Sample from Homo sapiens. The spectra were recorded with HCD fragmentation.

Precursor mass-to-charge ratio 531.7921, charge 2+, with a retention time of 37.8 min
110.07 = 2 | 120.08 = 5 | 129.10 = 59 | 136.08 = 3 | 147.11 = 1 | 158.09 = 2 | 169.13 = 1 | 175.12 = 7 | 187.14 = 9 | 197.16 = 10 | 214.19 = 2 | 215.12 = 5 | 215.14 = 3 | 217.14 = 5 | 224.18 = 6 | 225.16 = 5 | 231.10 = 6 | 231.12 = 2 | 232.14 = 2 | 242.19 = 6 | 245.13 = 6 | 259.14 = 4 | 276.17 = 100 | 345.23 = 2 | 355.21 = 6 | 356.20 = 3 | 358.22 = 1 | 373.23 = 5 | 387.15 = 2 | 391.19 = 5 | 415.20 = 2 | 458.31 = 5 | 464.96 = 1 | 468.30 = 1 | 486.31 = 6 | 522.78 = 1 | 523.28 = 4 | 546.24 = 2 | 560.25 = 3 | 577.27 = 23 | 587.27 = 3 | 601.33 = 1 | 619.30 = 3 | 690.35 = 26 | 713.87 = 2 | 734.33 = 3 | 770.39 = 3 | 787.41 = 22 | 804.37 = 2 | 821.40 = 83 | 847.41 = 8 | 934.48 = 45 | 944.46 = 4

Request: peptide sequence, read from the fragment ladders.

The precursor sits at m/z 531.7921 with charge 2+, so the neutral mass is 1061.570 Da.

Start at 19.018 (water plus a proton) and follow the y series from the C-terminus:
y1 175.12: +156.10 = R
y2 276.17: +101.05 = T
y3 391.19: +115.02 = D
y4 577.27: +186.08 = W
y5 690.35: +113.08 = L/I
y6 821.40: +131.05 = M
y7 934.48: +113.08 = L/I
Delta (MH+ - last y): 128.10 = K

In the b series, reading runs from the N-terminus and begins at a proton (1.007):
b2 242.19: +241.18 = tentatively K + L/I, order unknown
b3 373.23: +131.04 = M
b4 486.31: +113.08 = L/I
b6 787.41: +301.10 = tentatively D + W, order unknown
MH+ - H2O - last b ion: 257.16 = tentatively E + K, or R + T, order unknown

It matches KLMIWDTR, which is 1061.569 Da by calculation. The mass differences alone cannot distinguish L from I.

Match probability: 99%
Identified fragments:
- 276.17: y2
- 821.40: y6
- 934.48: y7
- 690.35: y5
- 577.27: y4
- 787.41: b6
- 175.12: y1
- 245.13: internal LM
- 224.18: b2-H2O
- 242.19: b2
- 355.21: b3-H2O
- 486.31: b4
- 225.16: b2-NH3
- 373.23: b3
- 458.31: a4
- 391.19: y3
- 217.14: internal LM-CO
- 523.28: prec-NH3++
- 259.14: y2-NH3
- 770.39: b6-NH3
- 356.20: b3-NH3
- 560.25: y4-NH3
- 345.23: a3
- 546.24: internal MIWD
- 158.09: y1-NH3
- 415.20: internal IWD
- 214.19: a2
- 804.37: y6-NH3
- 358.22: internal LMI
- 522.78: prec-H2O++
- 468.30: b4-H2O